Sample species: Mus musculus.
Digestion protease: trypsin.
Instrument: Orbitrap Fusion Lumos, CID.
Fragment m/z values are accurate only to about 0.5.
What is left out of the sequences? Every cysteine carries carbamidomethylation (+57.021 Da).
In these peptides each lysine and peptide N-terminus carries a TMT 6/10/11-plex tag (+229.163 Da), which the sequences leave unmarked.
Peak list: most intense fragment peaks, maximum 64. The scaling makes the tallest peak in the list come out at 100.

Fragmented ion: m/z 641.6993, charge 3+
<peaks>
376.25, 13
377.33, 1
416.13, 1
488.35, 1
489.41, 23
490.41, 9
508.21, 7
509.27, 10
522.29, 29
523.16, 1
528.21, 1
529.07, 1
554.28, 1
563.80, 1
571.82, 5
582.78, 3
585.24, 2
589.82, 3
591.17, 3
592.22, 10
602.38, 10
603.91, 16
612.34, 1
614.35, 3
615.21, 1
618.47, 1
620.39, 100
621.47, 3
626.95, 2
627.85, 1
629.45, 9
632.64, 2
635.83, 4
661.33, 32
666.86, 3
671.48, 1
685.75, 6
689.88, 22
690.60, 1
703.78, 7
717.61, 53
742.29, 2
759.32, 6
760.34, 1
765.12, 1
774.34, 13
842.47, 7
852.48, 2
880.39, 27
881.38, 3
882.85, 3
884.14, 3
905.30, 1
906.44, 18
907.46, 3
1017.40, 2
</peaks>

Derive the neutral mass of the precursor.
1922.076 Da, the result of (m/z minus 1.00728) times 3.

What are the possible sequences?
M(ox)LTPAFHYDILK (near certain)

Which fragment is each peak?
376.25: y1, 489.41: y2, 602.38: y3, 880.39: y5, 509.27: y6(2+), 582.78: y7(2+), 666.86: y9(2+), 591.17: b3, 759.32: b5, 906.44: b6, 522.29: b7(2+), 603.91: b8(2+), 661.33: b9(2+), 717.61: y10(2+) or y4, 774.34: b11(2+) or y11(2+), 635.83: precursor-18(3+), 377.33: y1 isotope, 490.41: y2 isotope, 760.34: b5 isotope, 881.38: y5 isotope, 907.46: b6 isotope

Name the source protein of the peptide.
Cytochrome P450 4A10 (Cyp4a10, O88833), residues 144 to 155 (not unique: other genes encoding it, 6).

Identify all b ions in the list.
b3, b5, b6, b7, b8 and b9.

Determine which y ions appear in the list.
y1, y2, y3, y5, y6, y7 and y9.

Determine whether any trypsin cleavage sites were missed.
Zero.